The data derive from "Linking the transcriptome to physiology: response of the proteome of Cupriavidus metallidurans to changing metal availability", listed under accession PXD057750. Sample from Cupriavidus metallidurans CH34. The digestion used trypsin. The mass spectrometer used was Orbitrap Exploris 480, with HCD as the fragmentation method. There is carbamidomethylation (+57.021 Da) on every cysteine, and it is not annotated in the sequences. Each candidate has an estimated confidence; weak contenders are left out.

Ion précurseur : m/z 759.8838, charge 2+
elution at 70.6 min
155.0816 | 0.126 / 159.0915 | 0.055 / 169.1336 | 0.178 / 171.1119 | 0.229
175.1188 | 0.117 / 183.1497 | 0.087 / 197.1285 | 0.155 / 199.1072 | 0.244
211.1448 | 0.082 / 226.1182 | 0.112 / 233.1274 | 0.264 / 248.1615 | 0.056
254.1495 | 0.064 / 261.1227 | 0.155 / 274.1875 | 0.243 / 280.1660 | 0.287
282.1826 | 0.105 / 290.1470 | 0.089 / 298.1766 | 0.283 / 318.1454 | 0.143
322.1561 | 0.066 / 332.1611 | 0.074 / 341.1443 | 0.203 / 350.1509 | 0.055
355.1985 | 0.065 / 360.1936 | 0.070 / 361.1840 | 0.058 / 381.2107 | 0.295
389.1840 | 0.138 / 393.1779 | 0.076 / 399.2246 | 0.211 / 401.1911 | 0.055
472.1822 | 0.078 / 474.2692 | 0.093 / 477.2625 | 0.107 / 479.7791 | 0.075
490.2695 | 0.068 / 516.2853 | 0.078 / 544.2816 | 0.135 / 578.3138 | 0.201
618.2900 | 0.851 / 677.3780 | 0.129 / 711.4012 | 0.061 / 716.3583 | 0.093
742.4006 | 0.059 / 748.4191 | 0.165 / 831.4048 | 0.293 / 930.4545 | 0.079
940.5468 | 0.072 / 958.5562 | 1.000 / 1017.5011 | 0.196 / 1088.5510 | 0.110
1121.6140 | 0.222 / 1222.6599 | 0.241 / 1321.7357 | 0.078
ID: IGPYASVGGVPQDMK
Conf.: 99%
Monoisotopic mass: 1517.7548 Da; Error: -1.2 ppm; Explained intensity: 30%; Cleavages seen: 7 of 14; From protein: Acyl-[acyl-carrier-protein]--UDP-N-acetylglucosamine O-acyltransferase (lpxA, Q1LNE6); Measured neutral mass: 1517.753 Da
Fragment ions: y3 +DMK = 393.18 | y5 +PQ = 618.29 | y8 +GGV = 831.40 | y9 +V = 930.45 | y10 +S = 1017.50 | y11 +A = 1088.55 | b2 +IG = 171.11 | y2-NH3 = 261.12 | GVP internal = 254.15 | GPY internal = 318.15 | PYA internal = 332.16 | PQD internal = 341.14 | GPYA internal = 389.18 | PQDM internal = 472.18
Probably co-isolated: TPVTYPIAVTTQTK, 2+, precursor 760.42. Ions: b2 = 199.11 | y2 = 248.16 | b3 = 298.18 | b4 = 399.22 | y4 = 477.26 | y5 = 578.31 | y6 = 677.38 | y7 = 748.42 | y9 = 958.56 | y10 = 1121.61 | y11 = 1222.66 | y12 = 1321.74